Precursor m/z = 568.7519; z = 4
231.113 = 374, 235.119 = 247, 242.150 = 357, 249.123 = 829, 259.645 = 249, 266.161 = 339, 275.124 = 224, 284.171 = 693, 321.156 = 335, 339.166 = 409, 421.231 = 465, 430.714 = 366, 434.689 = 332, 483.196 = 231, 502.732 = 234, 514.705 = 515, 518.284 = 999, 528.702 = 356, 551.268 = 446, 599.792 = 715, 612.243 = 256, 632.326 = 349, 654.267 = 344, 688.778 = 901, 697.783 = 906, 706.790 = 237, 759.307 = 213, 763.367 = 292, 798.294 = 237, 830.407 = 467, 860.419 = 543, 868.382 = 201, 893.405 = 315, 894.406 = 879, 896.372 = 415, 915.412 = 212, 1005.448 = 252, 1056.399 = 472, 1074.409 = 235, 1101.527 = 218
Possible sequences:
* EFSEHFHC(cam)PPGSPMNPHHK (prob. 99%)
PTMs: carbamidomethylation on C8 | Calculated mass: 2270.9738 Da | Precursor error: +2.1 ppm | Backbone bonds with an ion: 8 of 18 | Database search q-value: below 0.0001 | Measured neutral mass: 2270.978 Da | Order taken from the database: E1-C8, P10-S12, H18-K19
Annotated peaks: y2 +HK 284.17; y3 +H 421.23; y4 +P 518.28; y4 2+ 259.65; y5 +N 632.33; y6 +M 763.37; y7 +P 860.42; y7 2+ 430.71; y10 +PGS 1101.53; y10 2+ 551.27; y11 2+ +P 599.79; b8 1074.41; b12 2+ 706.79; y2-H2O 266.16; b5-H2O 612.24; b6-H2O 759.31; b7-H2O 896.37; b8-H2O 1056.40; b8-H2O 2+ 528.70; b11-H2O 2+ 654.27; b12-H2O 2+ 697.78; a2 249.12; int PH 235.12; int HH 275.12; int PPGS 339.17

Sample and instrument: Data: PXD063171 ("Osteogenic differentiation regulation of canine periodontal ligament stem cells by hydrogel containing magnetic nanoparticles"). The sample under study is from Canis lupus lupus. Proteins extracted in urea/TEAB with protease inhibitor (EasyPep kit), reduced with TCEP, alkylated with iodoacetamide, digested 3 h, cleaned up, dried and resuspended in 0.1% formic acid; analysed on a Q Exactive. Recorded for this sample: material: periodontal ligament stem cells. The protease here was trypsin. Acquired on Q Exactive.